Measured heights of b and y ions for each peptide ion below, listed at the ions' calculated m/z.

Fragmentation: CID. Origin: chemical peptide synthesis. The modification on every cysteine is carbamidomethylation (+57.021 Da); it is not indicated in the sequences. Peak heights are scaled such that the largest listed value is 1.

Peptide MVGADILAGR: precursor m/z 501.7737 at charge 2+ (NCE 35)
175.119|0.020 (y1)
231.116|0.180 (b2)
232.140|0.060 (y2)
288.138|0.050 (b3)
303.178|0.100 (y3)
359.175|0.060 (b4)
416.262|0.170 (y4)
436.253|0.060 (y9^2)
474.202|0.090 (b5)
529.346|0.090 (y5)
587.286|0.080 (b6)
644.373|0.200 (y6)
700.370|0.070 (b7)
715.410|0.040 (y7)
771.407|0.040 (b8)
772.431|1.000 (y8)
828.428|0.010 (b9)
871.500|0.070 (y9)

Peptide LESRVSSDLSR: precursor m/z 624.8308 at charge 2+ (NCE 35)
375.235|0.320 (y3)
486.267|0.030 (b4)
503.767|1.000 (y9^2)
568.289|0.020 (y10^2)
577.294|0.020 (y5)
585.336|0.020 (b5)
664.326|0.070 (y6)
763.394|0.090 (y7)
874.427|0.390 (b8)
987.511|0.030 (b9)
1074.543|0.040 (b10)

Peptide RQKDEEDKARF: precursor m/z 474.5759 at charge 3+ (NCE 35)
166.086|0.044 (y1)
261.163|0.178 (y4^2)
264.648|0.133 (b4^2)
285.167|0.111 (b2)
318.677|0.467 (y5^2)
322.187|0.067 (y2)
329.169|0.067 (b5^2)
383.198|0.111 (y6^2)
393.224|0.622 (y3)
413.262|0.200 (b3)
447.719|0.755 (y7^2)
451.204|0.400 (b7^2)
505.233|0.067 (y8^2)
515.252|0.222 (b8^2)
521.319|0.511 (y4)
528.289|1.000 (b4)
550.770|0.044 (b9^2)
569.280|0.044 (y9^2)
628.821|0.111 (b10^2)
633.310|0.022 (y10^2)
636.346|0.378 (y5)
657.331|0.178 (b5)
765.389|0.089 (y6)
786.374|0.244 (b6)
894.432|0.022 (y7)
901.401|0.111 (b7)

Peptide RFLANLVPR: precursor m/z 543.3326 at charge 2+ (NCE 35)
175.119|0.080 (y1)
244.653|0.050 (b4^2)
272.172|0.200 (y2)
304.177|0.020 (b2)
358.216|0.050 (b6^2)
371.240|0.050 (y3)
417.261|0.030 (b3)
484.324|0.070 (y4)
488.298|0.030 (b4)
598.367|0.060 (y5)
602.341|0.160 (b5)
669.404|0.170 (y6)
715.425|0.290 (b6)
782.488|0.250 (y7)
814.493|1.000 (b7)
911.546|0.140 (b8)
929.557|0.630 (y8)

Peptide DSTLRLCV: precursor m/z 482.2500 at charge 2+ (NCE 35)
203.066|0.055 (b2)
274.155|0.041 (y4^2)
278.117|0.151 (y2)
304.114|0.027 (b3)
381.221|0.205 (y6^2)
391.201|0.219 (y3)
417.198|0.425 (b4)
423.711|1.000 (b7^2)
424.737|0.082 (y7^2)
547.302|0.288 (y4)
573.299|0.178 (b5)
660.386|0.178 (y5)
686.383|0.205 (b6)
761.434|0.178 (y6)
846.414|0.315 (b7)

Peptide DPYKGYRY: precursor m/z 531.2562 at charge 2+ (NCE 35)
343.685|0.020 (y5^2)
376.150|0.030 (b3)
425.216|0.060 (y6^2)
440.719|0.050 (b7^2)
473.743|1.000 (y7^2)
504.245|0.020 (b4)
558.267|0.120 (y4)
686.362|0.070 (y5)
849.425|0.010 (y6)

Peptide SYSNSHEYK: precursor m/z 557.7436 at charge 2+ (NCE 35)
251.103|0.150 (b2)
288.642|0.010 (y4^2)
310.176|0.320 (y2)
332.158|0.040 (y5^2)
338.135|0.040 (b3)
389.180|0.020 (y6^2)
432.696|0.510 (y7^2)
439.219|0.080 (y3)
452.178|0.410 (b4)
484.691|0.020 (b8^2)
514.228|0.120 (y8^2)
539.210|0.270 (b5)
576.278|0.070 (y4)
663.310|0.120 (y5)
676.269|0.080 (b6)
777.353|0.200 (y6)
805.311|0.430 (b7)
864.385|1.000 (y7)
968.374|0.170 (b8)

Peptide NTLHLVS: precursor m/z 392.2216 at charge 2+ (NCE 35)
205.118|0.021 (y2)
216.098|0.129 (b2)
233.624|0.054 (b4^2)
284.676|0.021 (y5^2)
318.202|0.075 (y3)
329.182|0.032 (b3)
335.200|0.086 (y6^2)
339.700|0.850 (b6^2)
455.261|0.075 (y4)
466.241|0.032 (b4)
568.345|0.333 (y5)
579.325|0.075 (b5)
669.393|0.021 (y6)
678.393|1.000 (b6)

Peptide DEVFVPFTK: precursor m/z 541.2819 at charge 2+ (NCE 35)
245.077|0.450 (b2)
344.145|0.410 (b3)
419.247|0.090 (y7^2)
491.214|0.180 (b4)
492.282|0.460 (y4)
590.282|0.280 (b5)
591.350|0.320 (y5)
738.419|1.000 (y6)
837.487|0.470 (y7)
935.451|0.030 (b8)

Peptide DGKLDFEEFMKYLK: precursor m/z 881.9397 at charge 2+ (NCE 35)
260.197|0.020 (y2)
301.151|0.030 (b3)
414.235|0.130 (b4)
423.260|0.120 (y3)
529.262|0.130 (b5)
551.355|0.070 (y4)
617.812|0.020 (y9^2)
670.813|0.010 (b11^2)
675.326|0.010 (y10^2)
676.330|0.080 (b6)
682.396|0.090 (y5)
731.868|0.080 (y11^2)
752.345|0.070 (b12^2)
795.915|0.140 (y12^2)
805.373|0.090 (b7)
808.887|0.230 (b13^2)
824.426|1.000 (y13^2)
829.464|0.150 (y6)
934.415|0.070 (b8)
958.507|0.160 (y7)
1081.484|0.060 (b9)
1087.549|0.180 (y8)
1212.524|0.110 (b10)
1234.618|0.270 (y9)
1340.619|0.100 (b11)
1349.645|0.290 (y10)
1462.729|0.170 (y11)
1503.682|0.050 (b12)
1616.766|0.060 (b13)

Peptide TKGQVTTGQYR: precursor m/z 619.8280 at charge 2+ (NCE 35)
230.150|0.170 (b2)
287.171|0.030 (b3)
338.182|0.030 (y2)
363.182|0.020 (y6^2)
412.717|0.050 (y7^2)
415.230|0.040 (b4)
451.241|0.020 (b9^2)
466.241|0.030 (y3)
514.298|0.170 (b5)
523.262|0.180 (y4)
569.304|0.190 (y10^2)
624.310|0.020 (y5)
716.394|0.040 (b7)
725.358|0.690 (y6)
773.415|0.020 (b8)
824.426|0.320 (y7)
901.474|0.030 (b9)
952.485|0.130 (y8)
1009.506|1.000 (y9)
1064.537|0.040 (b10)

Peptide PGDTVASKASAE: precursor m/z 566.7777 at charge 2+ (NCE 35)
219.098|0.060 (y2)
270.108|0.440 (b3)
306.130|0.020 (y3)
371.156|0.140 (b4)
377.167|0.040 (y4)
414.217|0.020 (b9^2)
457.733|0.050 (b10^2)
470.225|0.330 (b5)
493.251|0.080 (b11^2)
505.262|0.210 (y5)
518.251|0.030 (y11^2)
541.262|0.190 (b6)
592.294|0.380 (y6)
628.294|0.080 (b7)
663.331|1.000 (y7)
756.389|0.090 (b8)
762.399|0.270 (y8)
827.426|0.090 (b9)
863.447|0.150 (y9)
914.458|0.120 (b10)
978.474|0.080 (y10)
985.495|0.100 (b11)
1035.495|0.090 (y11)

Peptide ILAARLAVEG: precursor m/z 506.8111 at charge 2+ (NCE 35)
205.082|0.100 (y2)
227.175|0.230 (b2)
298.213|0.050 (b3)
304.150|0.180 (y3)
319.721|0.010 (b6^2)
355.240|0.020 (b7^2)
369.250|0.030 (b4)
375.187|0.050 (y4)
393.727|0.060 (y8^2)
404.774|0.080 (b8^2)
450.269|0.050 (y9^2)
469.295|1.000 (b9^2)
488.271|0.190 (y5)
525.351|0.090 (b5)
638.435|0.100 (b6)
644.373|0.050 (y6)
709.472|0.430 (b7)
715.410|0.090 (y7)
786.447|0.780 (y8)
808.540|0.570 (b8)
899.531|0.050 (y9)

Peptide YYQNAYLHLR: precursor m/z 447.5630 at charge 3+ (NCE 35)
213.135|0.010 (y3^2)
269.677|0.020 (y4^2)
288.203|0.030 (y2)
327.134|0.190 (b2)
351.208|0.060 (y5^2)
386.727|0.050 (y6^2)
425.262|0.090 (y3)
455.193|0.020 (b3)
507.778|1.000 (y8^2)
538.346|0.080 (y4)
583.785|0.010 (b9^2)
589.309|0.530 (y9^2)
640.273|0.030 (b5)
701.409|0.060 (y5)
772.446|0.020 (y6)
803.336|0.020 (b6)
886.489|0.010 (y7)